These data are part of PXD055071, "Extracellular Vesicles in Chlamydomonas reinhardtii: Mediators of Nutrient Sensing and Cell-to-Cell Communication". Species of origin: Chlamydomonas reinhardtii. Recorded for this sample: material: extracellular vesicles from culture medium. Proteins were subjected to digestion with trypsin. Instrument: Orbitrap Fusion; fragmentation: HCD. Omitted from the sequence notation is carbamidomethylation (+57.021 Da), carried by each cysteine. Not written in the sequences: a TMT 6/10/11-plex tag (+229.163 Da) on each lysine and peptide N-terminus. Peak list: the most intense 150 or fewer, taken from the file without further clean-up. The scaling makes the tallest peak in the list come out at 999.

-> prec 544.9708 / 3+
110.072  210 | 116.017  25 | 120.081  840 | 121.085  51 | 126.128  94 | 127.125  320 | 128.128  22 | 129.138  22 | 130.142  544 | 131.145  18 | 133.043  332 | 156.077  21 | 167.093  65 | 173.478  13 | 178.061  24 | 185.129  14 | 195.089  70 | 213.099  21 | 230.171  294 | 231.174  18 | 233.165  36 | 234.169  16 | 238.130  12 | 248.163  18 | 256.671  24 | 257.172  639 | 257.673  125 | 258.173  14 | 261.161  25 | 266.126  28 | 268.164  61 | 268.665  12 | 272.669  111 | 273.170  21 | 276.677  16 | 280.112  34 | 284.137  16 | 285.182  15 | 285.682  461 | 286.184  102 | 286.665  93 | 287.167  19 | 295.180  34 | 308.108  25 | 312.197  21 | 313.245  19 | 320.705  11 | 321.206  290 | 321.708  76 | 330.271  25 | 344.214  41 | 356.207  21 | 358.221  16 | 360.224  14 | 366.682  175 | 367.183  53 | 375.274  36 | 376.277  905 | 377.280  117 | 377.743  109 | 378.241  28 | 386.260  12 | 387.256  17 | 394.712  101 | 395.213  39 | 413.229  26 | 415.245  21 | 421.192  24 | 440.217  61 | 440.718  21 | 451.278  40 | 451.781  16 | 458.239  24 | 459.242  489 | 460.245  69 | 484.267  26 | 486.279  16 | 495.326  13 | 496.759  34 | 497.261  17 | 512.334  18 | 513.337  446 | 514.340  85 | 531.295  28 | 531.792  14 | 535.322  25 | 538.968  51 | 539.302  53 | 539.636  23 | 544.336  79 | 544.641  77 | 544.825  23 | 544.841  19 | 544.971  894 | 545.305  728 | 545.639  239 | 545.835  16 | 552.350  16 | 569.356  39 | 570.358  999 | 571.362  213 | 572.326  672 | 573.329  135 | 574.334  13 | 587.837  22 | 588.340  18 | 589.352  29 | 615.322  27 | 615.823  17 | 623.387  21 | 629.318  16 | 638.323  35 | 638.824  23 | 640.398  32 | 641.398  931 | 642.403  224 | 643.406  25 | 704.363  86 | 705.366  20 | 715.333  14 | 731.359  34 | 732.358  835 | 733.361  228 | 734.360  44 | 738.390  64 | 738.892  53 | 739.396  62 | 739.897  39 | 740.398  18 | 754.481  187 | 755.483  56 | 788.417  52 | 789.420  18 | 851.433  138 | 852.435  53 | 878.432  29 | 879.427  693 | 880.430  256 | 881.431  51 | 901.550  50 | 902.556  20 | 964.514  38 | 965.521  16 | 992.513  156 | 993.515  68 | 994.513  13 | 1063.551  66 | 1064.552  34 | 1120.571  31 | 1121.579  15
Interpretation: NDICFLAGHK (0.99)
Mods: only the fixed ones; Molecular formula: C67[13C]8H119N17[15N]2O19S; Calculated mass: 1631.8859 Da; Precursor mass error: +2.8 ppm; Explained intensity: 87%; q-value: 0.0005; Precursor neutral mass: 1631.891 Da; Residues the ladder does not order: none
Ion assignments: H immonium at 110.072, F immonium at 120.081, F immonium iso1 at 121.085, reporter at 126.128, reporter at 127.125, reporter at 128.128, reporter at 129.138, reporter at 130.142, reporter at 131.145, C(cam) immonium at 133.043, int. GH-CO at 167.093, int. LA at 185.129, int. GH at 195.089, intact tag at 230.171, intact tag iso1 at 231.174, int. FL-CO at 233.165, y2++ at 257.172, y2++ iso1 at 257.673, y2++ iso2 at 258.173, int. FL at 261.161, int. AGH at 266.126, int. CF-CO at 280.112, y3++ at 285.682, y3++ iso1 at 286.184, int. CF at 308.108, y4++ at 321.206, y4++ iso1 at 321.708, b1 at 344.214, y1 at 376.277, y1 iso1 at 377.280, y5++ at 377.743, int. ICF at 421.192, y6++ at 451.278, y6++ iso1 at 451.781, b2 at 459.242, b2 iso1 at 460.245, y2-H2O at 495.326, y2 at 513.337, y2 iso1 at 514.340, y7++ at 531.295, y7++ iso1 at 531.792, precursor-H2O+++ at 538.968, precursor-H2O+++ iso1 at 539.302, precursor-H2O+++ iso2 at 539.636, precursor+++ at 544.971, precursor+++ iso1 at 545.305, precursor+++ iso2 at 545.639, y3-H2O at 552.350, y3 at 570.358, y3 iso1 at 571.362, b3 at 572.326, b3 iso1 at 573.329, b3 iso2 at 574.334, y8++ at 587.837, y8++ iso1 at 588.340, y4-H2O at 623.387, b9++ at 629.318, y4 at 641.398, y4 iso1 at 642.403, y4 iso2 at 643.406, a4 at 704.363, a4 iso1 at 705.366, b4-NH3 at 715.333, b4 at 732.358, b4 iso1 at 733.361, b4 iso2 at 734.360, y5 at 754.481, y5 iso1 at 755.483, a5 at 851.433, a5 iso1 at 852.435, b5 at 879.427, b5 iso1 at 880.430, b5 iso2 at 881.431, y6 at 901.550, y6 iso1 at 902.556, a6 at 964.514, a6 iso1 at 965.521, b6 at 992.513, b6 iso1 at 993.515, b6 iso2 at 994.513, b7 at 1063.551, b7 iso1 at 1064.552, b8 at 1120.571, b8 iso1 at 1121.579